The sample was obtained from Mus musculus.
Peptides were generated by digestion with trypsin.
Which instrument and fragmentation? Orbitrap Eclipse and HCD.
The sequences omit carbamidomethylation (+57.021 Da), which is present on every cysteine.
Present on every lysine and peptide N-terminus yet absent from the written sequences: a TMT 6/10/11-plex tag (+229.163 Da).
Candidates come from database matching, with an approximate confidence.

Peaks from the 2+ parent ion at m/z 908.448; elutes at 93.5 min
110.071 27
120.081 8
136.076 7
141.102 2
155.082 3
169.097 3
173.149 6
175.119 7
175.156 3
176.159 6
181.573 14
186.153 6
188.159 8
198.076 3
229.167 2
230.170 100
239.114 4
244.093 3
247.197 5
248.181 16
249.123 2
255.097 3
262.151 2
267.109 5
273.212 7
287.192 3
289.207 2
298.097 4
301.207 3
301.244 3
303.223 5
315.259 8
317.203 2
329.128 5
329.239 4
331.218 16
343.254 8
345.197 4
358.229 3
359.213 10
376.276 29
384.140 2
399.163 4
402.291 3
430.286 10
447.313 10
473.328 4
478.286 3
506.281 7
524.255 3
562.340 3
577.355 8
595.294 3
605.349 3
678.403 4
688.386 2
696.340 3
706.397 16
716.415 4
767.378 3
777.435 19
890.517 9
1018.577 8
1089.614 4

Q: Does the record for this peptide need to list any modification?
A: None to report.

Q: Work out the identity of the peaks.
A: 399.163 y_3, 331.218 b_1, 430.286 b_2, 577.355 b_3, 706.397 b_4, 777.435 b_5, 890.517 b_6, 1018.577 b_7, 1089.614 b_8, 244.093 y_2-H2O, 688.386 b_4-H2O, 303.223 a_1, 402.291 a_2, 678.403 a_4, 329.128 internal-PAC, 110.071 immonium H, 120.081 immonium F, 230.170 tag ion

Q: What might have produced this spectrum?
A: TVFEALQAPACHEN
Confidence in the match: 99%

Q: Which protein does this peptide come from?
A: AP-2 complex subunit alpha-1 (Ap2a1, P17426), residues 482 to 495 (shared; other genes: 1).

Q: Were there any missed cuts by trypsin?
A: None.